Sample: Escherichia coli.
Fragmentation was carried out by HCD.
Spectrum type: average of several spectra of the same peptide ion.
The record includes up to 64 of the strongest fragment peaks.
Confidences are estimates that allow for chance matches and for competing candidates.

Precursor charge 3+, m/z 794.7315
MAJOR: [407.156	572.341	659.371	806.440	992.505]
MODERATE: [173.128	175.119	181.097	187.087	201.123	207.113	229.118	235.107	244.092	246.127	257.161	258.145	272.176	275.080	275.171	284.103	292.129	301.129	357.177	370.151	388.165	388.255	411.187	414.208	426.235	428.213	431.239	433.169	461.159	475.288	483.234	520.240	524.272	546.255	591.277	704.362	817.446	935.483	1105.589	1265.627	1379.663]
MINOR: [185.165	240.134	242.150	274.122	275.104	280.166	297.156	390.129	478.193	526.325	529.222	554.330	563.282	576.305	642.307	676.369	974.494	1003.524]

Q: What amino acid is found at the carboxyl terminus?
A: Lysine, i.e. K.

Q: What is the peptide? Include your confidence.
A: YQDLAILWNC(+57.02)LGEFSPSLQK
How sure: near certain, 99%

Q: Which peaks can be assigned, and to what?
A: y2 275.171, y3 388.255, y4 475.288, y5 572.341, y6 659.371, y7 806.440, y8 935.483, y9 992.505, y10 1105.589, y11 1265.627, y12 1379.663, b2 292.129, b3 407.156, b4 520.240, b5 591.277, b6 704.362, b7 817.446, b8 1003.524, y2-H2O 257.161, y2-NH3 258.145, y5-H2O 554.330, y9-H2O 974.494, b2-H2O 274.122, b2-NH3 275.104, b3-NH3 390.129, a5 563.282, a6 676.369, internal SL-CO 173.128, internal SL 201.123, internal FS-CO 207.113, internal DL 229.118, internal FS 235.107, internal LQ 242.150, internal QD 244.092, internal NC(+57.02) 275.080, internal WN 301.129, internal QDL 357.177, internal NC(+57.02)L 388.165, internal LWN 414.208, internal PSLQ 426.235, internal QDLA 428.213, internal WNC(+57.02) 461.159

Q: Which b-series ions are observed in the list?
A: b2, b3, b4, b5, b6, b7 and b8.